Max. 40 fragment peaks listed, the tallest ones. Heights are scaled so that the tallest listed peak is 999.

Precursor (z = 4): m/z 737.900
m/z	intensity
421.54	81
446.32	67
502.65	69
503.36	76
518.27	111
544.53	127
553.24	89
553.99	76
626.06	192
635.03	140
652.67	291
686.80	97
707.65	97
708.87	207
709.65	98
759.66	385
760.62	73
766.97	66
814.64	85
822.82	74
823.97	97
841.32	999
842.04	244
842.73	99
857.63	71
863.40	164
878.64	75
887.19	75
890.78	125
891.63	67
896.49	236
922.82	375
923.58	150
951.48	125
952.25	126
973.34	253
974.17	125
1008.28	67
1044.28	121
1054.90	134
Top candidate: VPGPKDPAELTYYTLYNGKPLLGTAAAK (high)
PTMs: none | Theoretical neutral mass: 2947.5695 Da | Matched intensity: 55% | Observed mass: 2947.571 Da
Peak labels: {"y9 or y16^2+": 841.32, "y15^2+": 759.66, "y17^2+": 922.82, "y13^2+": 652.67, "y18^2+": 973.34, "y14^2+": 708.87, "b12^2+": 635.03, "b19^2+": 1054.90, "y6": 518.27, "y19^3+": 686.80, "b11^2+": 553.24, "b15-H2O^2+": 814.64, "y9^2+": 421.54, "b10^2+": 502.65, "b9^2+": 446.32, "b14^2+": 766.97}

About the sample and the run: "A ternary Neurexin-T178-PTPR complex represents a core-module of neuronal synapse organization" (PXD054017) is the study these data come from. Species listed for the study: Mus musculus and Rattus norvegicus. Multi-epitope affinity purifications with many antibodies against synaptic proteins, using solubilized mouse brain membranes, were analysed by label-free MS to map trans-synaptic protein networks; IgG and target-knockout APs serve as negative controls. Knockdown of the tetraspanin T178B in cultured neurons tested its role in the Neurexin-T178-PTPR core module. Sample details: material: brain membrane fraction; treatment: affinity purification with anti-NRX1A; method: Orbitrap Elite, CID top10. Enzymatic digestion was performed using trypsin. Which fragmentation method? CID. Expect fragment mass errors of up to 0.5 m/z.